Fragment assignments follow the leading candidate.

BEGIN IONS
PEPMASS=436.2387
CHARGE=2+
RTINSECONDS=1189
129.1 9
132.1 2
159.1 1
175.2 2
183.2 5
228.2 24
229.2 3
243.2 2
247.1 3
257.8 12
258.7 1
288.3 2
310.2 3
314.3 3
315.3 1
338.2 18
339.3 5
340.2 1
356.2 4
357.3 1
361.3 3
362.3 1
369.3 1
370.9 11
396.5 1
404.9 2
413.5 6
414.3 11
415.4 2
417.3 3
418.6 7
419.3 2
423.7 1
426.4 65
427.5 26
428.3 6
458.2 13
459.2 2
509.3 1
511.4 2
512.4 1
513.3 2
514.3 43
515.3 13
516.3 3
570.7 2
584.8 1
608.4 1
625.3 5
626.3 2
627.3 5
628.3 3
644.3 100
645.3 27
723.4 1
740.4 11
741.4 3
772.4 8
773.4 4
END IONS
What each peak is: 132.1 [y1]; 247.1 [y2]; 458.2 [y4]; 644.3 [y5]; 772.4 [y6]; 228.2 [b2]; 414.3 [b3]; 511.4 [b4]; 625.3 [b5]; 740.4 [b6]; 370.9 [b6++]; 627.3 [y5-NH3]; 415.4 [b3 isotope]; 459.2 [y4 isotope]; 628.3 [y5-NH3 isotope]; 645.3 [y5 isotope]; 741.4 [b6 isotope]; 773.4 [y6 isotope]
Rank 1: VKWPNDL (very strong)
Calculated monoisotopic mass: 870.4600 Da | Precursor mass error: +3.3 ppm | Backbone bonds with an ion: 6 of 6 | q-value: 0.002 | Precursor neutral mass: 870.463 Da | Residues whose order the peaks leave open: none

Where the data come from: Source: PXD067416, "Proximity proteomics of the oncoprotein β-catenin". The sample comes from Homo sapiens. Sample details: strain: HEK293T; material: cells, streptavidin pull-down of biotinylated proteins; treatment: biotin; dose: 50 µM biotin; time: 18 h biotin labelling; medium: DMEM with 10% fetal bovine serum. Peptides were produced with trypsin as the protease. Data were collected with CID fragmentation on LTQ Orbitrap Velos. Low-resolution MS/MS; allow 0.5 m/z on fragment masses.